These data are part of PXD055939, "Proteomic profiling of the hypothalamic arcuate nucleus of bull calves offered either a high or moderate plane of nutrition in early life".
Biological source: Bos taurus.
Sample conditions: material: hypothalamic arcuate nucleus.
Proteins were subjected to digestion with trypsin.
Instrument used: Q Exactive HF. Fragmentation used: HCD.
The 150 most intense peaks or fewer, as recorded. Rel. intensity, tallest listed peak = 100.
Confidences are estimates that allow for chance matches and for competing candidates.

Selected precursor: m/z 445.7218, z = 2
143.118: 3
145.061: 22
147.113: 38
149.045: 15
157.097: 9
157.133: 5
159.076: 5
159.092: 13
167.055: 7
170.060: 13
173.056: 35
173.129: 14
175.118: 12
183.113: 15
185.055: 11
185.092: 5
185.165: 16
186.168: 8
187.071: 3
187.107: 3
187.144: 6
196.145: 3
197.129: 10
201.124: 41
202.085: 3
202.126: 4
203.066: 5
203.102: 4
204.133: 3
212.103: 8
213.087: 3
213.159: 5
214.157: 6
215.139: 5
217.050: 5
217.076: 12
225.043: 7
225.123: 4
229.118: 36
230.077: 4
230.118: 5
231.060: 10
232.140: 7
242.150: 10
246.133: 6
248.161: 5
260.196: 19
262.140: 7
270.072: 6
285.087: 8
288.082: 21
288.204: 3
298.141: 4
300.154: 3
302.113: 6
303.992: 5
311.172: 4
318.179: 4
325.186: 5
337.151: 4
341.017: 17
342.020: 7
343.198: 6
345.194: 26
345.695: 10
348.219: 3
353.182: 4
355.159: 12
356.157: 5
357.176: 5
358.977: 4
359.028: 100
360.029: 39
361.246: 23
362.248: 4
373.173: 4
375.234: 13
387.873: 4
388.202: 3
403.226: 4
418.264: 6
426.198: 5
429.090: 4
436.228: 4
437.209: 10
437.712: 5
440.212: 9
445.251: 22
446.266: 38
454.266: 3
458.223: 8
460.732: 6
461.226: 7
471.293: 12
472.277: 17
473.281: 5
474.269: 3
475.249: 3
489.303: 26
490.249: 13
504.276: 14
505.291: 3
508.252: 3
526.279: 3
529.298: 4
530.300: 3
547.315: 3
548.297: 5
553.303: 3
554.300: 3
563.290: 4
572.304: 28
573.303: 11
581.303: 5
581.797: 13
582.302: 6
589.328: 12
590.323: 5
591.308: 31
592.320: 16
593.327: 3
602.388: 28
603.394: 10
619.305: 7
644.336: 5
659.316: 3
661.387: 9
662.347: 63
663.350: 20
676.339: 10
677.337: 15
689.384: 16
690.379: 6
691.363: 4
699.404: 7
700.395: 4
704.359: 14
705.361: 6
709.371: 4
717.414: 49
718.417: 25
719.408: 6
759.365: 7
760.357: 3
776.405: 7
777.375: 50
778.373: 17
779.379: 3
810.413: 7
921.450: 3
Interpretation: WDVSGQAK [0.90]
Mods: none; Molecular formula: C39H59N11O13; Matched intensity: 12%; Backbone bonds with an ion: 4 of 7; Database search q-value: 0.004; Observed mass: 889.429 Da; Residues whose order the peaks leave open: V3-S4, G5-A7
Explained peaks: 147.11 y_1, 403.23 y_4, 589.33 y_6, 704.36 y_7, 302.11 b_2, 201.12 y_2-NH3, 572.30 y_6-NH3, 437.21 prec-NH3++, 159.09 imm. W, 202.13 y_2-NH3 isotope, 437.71 prec-NH3++ isotope, 573.30 y_6-NH3 isotope, 705.36 y_7 isotope